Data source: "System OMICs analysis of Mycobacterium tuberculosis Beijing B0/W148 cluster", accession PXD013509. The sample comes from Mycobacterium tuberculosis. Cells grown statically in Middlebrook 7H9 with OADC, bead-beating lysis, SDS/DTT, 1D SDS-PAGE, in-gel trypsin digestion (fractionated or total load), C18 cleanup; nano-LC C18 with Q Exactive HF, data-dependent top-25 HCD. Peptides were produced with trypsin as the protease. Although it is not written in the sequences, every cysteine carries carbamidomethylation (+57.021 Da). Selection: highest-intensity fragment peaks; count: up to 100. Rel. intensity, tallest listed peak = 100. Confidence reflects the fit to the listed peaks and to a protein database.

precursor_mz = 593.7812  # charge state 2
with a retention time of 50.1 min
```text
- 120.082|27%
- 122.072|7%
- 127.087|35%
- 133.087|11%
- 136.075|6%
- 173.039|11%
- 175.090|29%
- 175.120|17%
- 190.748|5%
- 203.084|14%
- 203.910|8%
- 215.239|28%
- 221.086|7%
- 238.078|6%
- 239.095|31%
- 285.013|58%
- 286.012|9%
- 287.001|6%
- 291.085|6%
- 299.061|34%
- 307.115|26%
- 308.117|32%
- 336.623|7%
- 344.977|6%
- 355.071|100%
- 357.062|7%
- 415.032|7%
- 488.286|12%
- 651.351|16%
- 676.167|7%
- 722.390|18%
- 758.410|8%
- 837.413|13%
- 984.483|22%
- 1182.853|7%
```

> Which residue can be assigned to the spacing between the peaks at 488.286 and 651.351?
Delta = 163.065; match: tyrosine (Y) (residue mass 163.063).

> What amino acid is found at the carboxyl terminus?
Arginine [R].

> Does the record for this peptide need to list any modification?
No reportable modification.

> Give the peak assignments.
y1 +R	175.12
y4 +LAE	488.29
y5 +Y	651.35
y6 +A	722.39
y7 +D	837.41
y8 +F	984.48
b2 +AM	203.08
a2	175.09
imm. F	120.08
imm. Y	136.08

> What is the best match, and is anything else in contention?
AMFDAYLAER (99%)

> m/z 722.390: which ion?
m/z 722.390 corresponds to y6, i.e. the last 6 residues (AYLAER), charge 1+.